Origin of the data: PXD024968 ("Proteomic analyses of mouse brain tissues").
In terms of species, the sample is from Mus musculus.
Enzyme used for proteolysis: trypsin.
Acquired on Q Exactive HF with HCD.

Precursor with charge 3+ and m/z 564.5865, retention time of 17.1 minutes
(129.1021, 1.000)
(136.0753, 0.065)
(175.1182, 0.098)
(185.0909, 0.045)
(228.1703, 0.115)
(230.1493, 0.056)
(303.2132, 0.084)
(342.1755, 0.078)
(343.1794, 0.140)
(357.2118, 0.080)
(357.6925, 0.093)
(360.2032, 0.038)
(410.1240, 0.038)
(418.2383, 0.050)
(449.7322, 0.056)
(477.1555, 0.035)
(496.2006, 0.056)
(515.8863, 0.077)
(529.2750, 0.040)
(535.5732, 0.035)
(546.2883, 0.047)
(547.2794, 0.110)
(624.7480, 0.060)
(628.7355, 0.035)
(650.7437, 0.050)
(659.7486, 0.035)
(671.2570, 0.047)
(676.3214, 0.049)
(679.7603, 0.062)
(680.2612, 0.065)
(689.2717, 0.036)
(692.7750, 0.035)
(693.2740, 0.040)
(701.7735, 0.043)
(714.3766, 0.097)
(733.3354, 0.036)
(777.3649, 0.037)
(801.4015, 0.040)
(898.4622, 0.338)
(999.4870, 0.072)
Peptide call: VKELTYQTEEDRK + an iron(III) ion in place of three protons (+52.911 Da) (site open)
Assignment confidence: 90%
Not ruled out: none close
Ion assignments: y1-18 at 129.10, Y immonium at 136.08, b2 at 228.17, y2 at 303.21, b3 at 410.12, y3 at 418.24, y4-18 at 529.28, y4 at 547.28, y5 at 676.32, y6 at 777.36